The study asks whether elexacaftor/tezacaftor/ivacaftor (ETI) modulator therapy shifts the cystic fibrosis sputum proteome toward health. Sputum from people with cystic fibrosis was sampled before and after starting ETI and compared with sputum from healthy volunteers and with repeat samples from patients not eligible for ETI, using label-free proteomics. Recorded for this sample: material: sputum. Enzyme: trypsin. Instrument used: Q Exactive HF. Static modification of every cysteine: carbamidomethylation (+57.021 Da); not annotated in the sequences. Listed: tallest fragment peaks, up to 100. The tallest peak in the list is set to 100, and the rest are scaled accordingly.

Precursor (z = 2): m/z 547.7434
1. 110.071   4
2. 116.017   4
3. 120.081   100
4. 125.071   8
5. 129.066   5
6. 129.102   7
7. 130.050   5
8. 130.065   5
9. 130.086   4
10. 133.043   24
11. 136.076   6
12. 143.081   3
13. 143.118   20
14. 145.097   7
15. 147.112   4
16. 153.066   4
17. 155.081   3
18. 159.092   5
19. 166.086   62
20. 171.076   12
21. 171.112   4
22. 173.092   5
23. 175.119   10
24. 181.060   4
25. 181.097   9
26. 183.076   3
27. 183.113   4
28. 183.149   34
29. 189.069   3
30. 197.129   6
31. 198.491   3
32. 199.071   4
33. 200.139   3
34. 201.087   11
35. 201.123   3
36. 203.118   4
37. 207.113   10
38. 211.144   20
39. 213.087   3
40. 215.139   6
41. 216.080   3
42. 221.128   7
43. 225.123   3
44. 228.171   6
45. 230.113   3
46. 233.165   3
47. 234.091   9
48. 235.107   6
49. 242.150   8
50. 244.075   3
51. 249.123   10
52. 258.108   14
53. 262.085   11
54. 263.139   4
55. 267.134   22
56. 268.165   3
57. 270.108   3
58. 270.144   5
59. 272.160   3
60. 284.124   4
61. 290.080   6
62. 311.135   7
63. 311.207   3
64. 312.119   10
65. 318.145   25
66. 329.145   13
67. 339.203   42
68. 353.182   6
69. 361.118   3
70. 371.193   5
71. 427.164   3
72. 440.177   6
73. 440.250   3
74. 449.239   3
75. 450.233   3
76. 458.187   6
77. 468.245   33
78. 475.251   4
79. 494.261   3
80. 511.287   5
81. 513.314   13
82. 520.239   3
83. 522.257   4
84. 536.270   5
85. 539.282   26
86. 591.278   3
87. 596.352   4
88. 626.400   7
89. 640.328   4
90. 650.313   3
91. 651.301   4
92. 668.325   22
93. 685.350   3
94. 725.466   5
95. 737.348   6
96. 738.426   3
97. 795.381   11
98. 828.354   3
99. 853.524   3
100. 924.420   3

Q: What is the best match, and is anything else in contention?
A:
- PLQEAECTF: 0.99

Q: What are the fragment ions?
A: y1 +F (166.086) | y2 +T (267.134) | y3 +C (427.164) | b2 +PL (211.144) | b3 +Q (339.203) | b4 +E (468.245) | b5 +A (539.282) | b6 +E (668.325) | b7 +C (828.354) | y2-H2O (249.123) | b4-H2O (450.233) | b5-NH3 (522.257) | b6-H2O (650.313) | b6-NH3 (651.301) | a2 (183.149) | a3 (311.207) | a4 (440.250) | a5 (511.287) | a6 (640.328) | EA-CO internal (173.092) | EA-H2O internal (183.076) | EA internal (201.087) | QE-CO internal (230.113) | CT-CO internal (234.091) | LQ internal (242.150) | CT-H2O internal (244.075) | QE internal (258.108) | CT internal (262.085) | EC internal (290.080) | QEA-H2O internal (311.135) | QEA internal (329.145) | LQE-H2O internal (353.182) | AEC internal (361.118) | LQE internal (371.193) | QEAE internal (458.187) | immonium F (120.081) | immonium C(cam) (133.043)

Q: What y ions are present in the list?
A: y1, y2 and y3.

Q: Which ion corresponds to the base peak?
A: The peak at m/z 120.081 is immonium F: the immonium ion of phenylalanine.